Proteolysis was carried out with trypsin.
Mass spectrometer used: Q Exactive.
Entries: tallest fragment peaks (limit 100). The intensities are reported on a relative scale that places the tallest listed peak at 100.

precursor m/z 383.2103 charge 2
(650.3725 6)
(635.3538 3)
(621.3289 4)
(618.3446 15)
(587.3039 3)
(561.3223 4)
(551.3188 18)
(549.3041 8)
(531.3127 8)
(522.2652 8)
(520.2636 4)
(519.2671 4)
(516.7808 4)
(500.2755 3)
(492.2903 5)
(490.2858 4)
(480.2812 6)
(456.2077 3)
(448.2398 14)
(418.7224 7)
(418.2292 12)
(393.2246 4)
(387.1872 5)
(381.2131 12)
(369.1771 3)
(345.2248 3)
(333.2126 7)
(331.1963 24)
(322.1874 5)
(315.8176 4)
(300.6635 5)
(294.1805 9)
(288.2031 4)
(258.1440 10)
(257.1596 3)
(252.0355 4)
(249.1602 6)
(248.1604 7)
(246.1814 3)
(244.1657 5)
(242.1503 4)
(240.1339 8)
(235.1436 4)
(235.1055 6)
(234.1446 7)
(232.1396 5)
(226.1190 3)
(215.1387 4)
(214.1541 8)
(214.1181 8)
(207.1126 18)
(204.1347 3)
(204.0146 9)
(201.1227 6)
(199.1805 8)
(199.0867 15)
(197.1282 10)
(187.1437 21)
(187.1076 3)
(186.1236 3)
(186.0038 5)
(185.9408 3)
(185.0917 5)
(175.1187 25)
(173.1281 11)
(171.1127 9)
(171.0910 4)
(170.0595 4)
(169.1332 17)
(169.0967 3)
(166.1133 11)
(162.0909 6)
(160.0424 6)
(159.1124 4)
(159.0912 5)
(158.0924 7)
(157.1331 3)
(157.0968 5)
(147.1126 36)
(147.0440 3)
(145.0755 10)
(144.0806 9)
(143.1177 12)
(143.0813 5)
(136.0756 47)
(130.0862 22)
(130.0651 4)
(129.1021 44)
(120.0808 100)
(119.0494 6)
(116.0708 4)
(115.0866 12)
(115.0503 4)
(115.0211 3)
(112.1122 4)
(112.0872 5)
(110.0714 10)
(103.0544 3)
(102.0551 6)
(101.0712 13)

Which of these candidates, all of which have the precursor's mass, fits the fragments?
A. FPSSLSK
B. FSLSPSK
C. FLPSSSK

The answer is FSLSPSK, option B. Matching b and y ions: 3 for A, 7 for B and 3 for C.

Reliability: firm, 99%
Identified fragments:
mz,ion
120.0808,F immonium
129.1021,y1-18
130.0862,y1-17
147.1126,y1
207.1126,a2
234.1446,y2
235.1055,b2
331.1963,y3
418.2292,y4
531.3127,y5
618.3446,y6